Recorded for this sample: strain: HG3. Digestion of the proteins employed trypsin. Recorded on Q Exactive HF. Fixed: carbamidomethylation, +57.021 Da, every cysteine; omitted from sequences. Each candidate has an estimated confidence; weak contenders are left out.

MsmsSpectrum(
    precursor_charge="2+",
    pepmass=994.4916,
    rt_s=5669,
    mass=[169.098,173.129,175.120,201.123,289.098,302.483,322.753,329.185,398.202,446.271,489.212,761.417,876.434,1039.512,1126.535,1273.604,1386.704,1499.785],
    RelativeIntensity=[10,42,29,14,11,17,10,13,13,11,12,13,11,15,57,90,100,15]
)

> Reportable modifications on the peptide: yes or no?
No modification to report.

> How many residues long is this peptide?
Residues: 17.

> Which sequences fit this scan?
TVQCILFSYDDVTGTLR (99%)

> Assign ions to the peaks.
y1 at 175.120 | y4 at 446.271 | y7 at 761.417 | y8 at 876.434 | y9 at 1039.512 | y10 at 1126.535 | y11 at 1273.604 | y12 at 1386.704 | y13 at 1499.785 | b2 at 201.123 | b3 at 329.185 | b4 at 489.212 | a2 at 173.129 | int(QC) at 289.098

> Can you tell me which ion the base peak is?
The signal at m/z 1386.704 corresponds to y12, namely the last 12 residues (LFSYDDVTGTLR), charge 1+.

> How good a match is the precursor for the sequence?
Error in ppm: -1.7 (calculated m/z 994.4933).

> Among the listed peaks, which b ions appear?
b2, b3 and b4.

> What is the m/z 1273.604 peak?
The peak at m/z 1273.604 is the ion y11, which here means the last 11 residues (FSYDDVTGTLR), charge 1+.